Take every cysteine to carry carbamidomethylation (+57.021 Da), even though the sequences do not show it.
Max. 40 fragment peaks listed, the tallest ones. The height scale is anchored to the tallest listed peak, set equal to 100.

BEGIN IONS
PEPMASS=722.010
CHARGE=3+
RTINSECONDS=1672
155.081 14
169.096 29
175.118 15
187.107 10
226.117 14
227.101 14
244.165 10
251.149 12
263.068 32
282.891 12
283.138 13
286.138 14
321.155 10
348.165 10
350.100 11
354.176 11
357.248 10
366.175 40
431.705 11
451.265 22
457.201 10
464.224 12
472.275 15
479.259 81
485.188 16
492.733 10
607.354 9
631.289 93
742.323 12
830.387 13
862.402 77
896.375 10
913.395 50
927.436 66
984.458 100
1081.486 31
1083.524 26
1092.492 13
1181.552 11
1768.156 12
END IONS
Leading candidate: DGKPEASNGGPAVGPAQPEEEK 0.90
Formula: C90H142N26O36; Calculated monoisotopic mass: 2163.0080 Da; Explained intensity: 55%; Neutral mass: 2163.008 Da; Order taken from the database: D1-G10, P11-A12, A16-Q17, P18-K22
Assignments:
- y5+, 631.289
- y7+, 830.387
- y8+, 927.436
- y8++, 464.224
- y9+, 984.458
- y9++, 492.733
- y10+, 1083.524
- b10+, 913.395
- b10++, 457.201
- b12+, 1081.486
- y6-NH3+, 742.323
- b3-H2O+, 283.138
- b10-NH3+, 896.375
- internal-GP, 155.081
- internal-PA, 169.096
- internal-QP, 226.117
- internal-PE, 227.101
- internal-GPAQ, 354.176
- internal-PEEE, 485.188

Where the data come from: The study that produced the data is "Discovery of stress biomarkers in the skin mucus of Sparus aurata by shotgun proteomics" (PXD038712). The sample originates from Sparus aurata. Conditions of this sample: material: skin mucus; treatment: hypoxia. The proteins had been digested by trypsin. Recorded on Q Exactive.